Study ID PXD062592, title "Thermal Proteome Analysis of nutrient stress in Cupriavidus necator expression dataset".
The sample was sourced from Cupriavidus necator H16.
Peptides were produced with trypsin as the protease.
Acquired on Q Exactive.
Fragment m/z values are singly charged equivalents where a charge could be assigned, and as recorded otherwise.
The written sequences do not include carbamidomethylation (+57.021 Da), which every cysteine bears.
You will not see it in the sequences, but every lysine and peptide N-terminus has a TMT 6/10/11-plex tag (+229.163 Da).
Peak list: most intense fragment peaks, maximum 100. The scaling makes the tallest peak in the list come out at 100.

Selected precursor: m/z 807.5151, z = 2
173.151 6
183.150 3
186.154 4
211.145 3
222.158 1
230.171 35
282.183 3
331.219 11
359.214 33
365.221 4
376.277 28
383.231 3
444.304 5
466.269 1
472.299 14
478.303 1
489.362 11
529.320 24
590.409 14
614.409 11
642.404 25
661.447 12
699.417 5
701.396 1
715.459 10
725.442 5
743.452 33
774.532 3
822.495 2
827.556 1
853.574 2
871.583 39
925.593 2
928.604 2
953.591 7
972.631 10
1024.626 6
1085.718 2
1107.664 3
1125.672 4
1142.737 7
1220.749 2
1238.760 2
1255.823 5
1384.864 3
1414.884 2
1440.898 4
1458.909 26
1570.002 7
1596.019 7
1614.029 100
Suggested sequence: ELGLTPLATIK (99%)
Theoretical neutral mass: 1613.0169 Da | Error: -0.8 ppm | Matched intensity: 87% | Bond coverage: 10 of 10 | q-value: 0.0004 | Order not fixed by the main ion series: none
Labelled peaks: 376.277: y1, 489.362: y2, 590.409: y3, 661.447: y4, 774.532: y5, 871.583: y6, 972.631: y7, 1085.718: y8, 1142.737: y9, 1255.823: y10, 359.214: b1, 472.299: b2, 529.320: b3, 642.404: b4, 743.452: b5, 953.591: b7, 1024.626: b8, 1125.672: b9, 1238.760: b10, 853.574: y6-H2O, 478.303: y7-NH3²⁺, 725.442: b5-H2O, 822.495: b6-H2O, 1107.664: b9-H2O, 1220.749: b10-H2O, 331.219: a1, 444.304: a2, 614.409: a4, 715.459: a5, 925.593: a7, 1614.029: p, 183.150: int(PL-CO), 211.145: int(PL), 282.183: int(PLA), 383.231: int(TPLA), 230.171: whole tag